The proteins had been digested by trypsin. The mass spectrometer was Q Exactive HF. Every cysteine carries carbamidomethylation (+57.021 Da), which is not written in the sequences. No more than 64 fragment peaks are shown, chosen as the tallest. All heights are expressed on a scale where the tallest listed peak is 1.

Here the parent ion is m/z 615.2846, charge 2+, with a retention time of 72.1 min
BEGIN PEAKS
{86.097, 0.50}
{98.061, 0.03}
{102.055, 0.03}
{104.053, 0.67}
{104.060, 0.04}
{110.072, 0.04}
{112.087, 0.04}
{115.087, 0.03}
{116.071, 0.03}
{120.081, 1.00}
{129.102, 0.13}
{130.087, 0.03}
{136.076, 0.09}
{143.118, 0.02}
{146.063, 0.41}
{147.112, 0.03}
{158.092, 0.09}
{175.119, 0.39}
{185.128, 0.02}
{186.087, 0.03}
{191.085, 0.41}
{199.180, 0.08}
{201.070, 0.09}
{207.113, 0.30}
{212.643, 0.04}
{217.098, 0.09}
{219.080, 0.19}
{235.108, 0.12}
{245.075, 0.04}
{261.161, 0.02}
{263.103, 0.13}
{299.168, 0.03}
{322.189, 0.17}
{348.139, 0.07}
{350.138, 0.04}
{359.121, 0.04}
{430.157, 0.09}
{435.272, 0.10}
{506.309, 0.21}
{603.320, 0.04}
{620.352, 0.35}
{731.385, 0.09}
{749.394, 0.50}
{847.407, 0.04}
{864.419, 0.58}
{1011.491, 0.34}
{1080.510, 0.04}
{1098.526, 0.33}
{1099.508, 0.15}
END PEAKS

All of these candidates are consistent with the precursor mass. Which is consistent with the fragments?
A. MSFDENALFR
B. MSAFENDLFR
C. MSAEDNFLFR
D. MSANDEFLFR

It is A, MSFDENALFR. Matched b and y ion counts: 10 for A, 6 for B, 6 for C and 6 for D.

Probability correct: 99%
Annotation: 120.081 [imm. F]; 104.053 [imm. M]; 864.419 [y_7+]; 86.097 [imm. L/I]; 749.394 [y_6+]; 191.085 [a_2+]; 175.119 [y_1+]; 620.352 [y_5+]; 1011.491 [y_8+]; 1098.526 [y_9+]; 207.113 [int. SF-CO]; 506.309 [y_4+]; 219.080 [b_2+]; 322.189 [y_2+]; 263.103 [int. FD]; 235.108 [int. SF]; 435.272 [y_3+]; 731.385 [y_6-H2O+]; 158.092 [y_1-NH3+]; 430.157 [int. DENA]; 201.070 [b_2-H2O+]; 217.098 [int. SF-H2O]; 348.139 [b_3-H2O+]; 350.138 [int. SFD]; 245.075 [int. DE]; 359.121 [int. DEN]; 112.087 [imm. R-NH3]; 603.320 [y_5-NH3+]; 1080.510 [y_9-H2O+]; 186.087 [int. NA]; 102.055 [imm. E]; 261.161 [int. LF]; 185.128 [int. AL]